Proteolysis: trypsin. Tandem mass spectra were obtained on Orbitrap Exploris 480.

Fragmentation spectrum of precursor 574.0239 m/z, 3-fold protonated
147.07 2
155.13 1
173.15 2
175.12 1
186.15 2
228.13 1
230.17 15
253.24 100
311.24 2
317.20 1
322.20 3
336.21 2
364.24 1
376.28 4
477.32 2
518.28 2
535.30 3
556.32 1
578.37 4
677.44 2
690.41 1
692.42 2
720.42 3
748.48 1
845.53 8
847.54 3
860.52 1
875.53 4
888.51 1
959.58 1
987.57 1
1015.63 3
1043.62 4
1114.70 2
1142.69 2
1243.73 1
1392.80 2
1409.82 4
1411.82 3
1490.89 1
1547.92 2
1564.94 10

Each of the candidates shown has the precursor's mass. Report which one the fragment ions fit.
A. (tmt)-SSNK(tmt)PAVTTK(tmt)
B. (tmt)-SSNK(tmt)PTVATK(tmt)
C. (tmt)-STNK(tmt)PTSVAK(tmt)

A, which is (tmt)-SSNK(tmt)PAVTTK(tmt). Matching the b and y ions to the spectrum gives 12 for A, 8 for B and 2 for C.

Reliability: secure
Assignments:
| m/z | ion |
|---|---|
| 376.28 | y_1 |
| 477.32 | y_2 |
| 578.37 | y_3 |
| 677.44 | y_4 |
| 748.48 | y_5 |
| 845.53 | y_6 |
| 317.20 | b_1 |
| 518.28 | b_3 |
| 875.53 | b_4 |
| 1043.62 | b_6 |
| 1142.69 | b_7 |
| 1243.73 | b_8 |
| 847.54 | a_4 |
| 1015.63 | a_6 |
| 1114.70 | a_7 |
| 230.17 | whole tag |